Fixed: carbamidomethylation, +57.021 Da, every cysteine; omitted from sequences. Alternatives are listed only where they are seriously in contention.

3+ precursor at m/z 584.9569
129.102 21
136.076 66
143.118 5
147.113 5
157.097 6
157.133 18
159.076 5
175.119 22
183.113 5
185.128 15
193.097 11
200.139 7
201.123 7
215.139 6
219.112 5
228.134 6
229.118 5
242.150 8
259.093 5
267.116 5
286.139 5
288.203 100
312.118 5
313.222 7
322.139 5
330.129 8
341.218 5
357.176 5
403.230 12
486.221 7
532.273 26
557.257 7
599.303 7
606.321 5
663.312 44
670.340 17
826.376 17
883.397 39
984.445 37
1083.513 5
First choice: LAGVEEAVTGYMEDIR - confident, 99%
Mods: none | Chemical formula: C75H121N19O27S | Mass error: +5.1 ppm | Precursor neutral mass: 1751.849 Da | Stretches of unproven order: L1-A2
Peak annotations: 129.10 (internal GV-CO); 136.08 (imm Y); 157.10 (internal GV); 157.13 (a2); 159.08 (internal TG); 175.12 (y1); 183.11 (internal VT-H2O); 185.13 (b2); 201.12 (internal VT); 228.13 (internal AGV); 229.12 (internal VE); 242.15 (b3); 259.09 (internal EE); 286.14 (internal GVE); 288.20 (y2); 312.12 (internal EEA-H2O); 313.22 (a4); 322.14 (internal TGY); 330.13 (internal EEA); 341.22 (b4); 357.18 (internal AGVE); 403.23 (y3); 532.27 (y4); 599.30 (b6); 663.31 (y5); 670.34 (b7); 826.38 (y6); 883.40 (y7); 984.45 (y8); 1083.51 (y9)

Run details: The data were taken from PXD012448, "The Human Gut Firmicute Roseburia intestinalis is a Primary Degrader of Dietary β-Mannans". Taxon: Roseburia intestinalis L1-82. Proteolysis was carried out with trypsin. Instrument and fragmentation method: Q Exactive, HCD.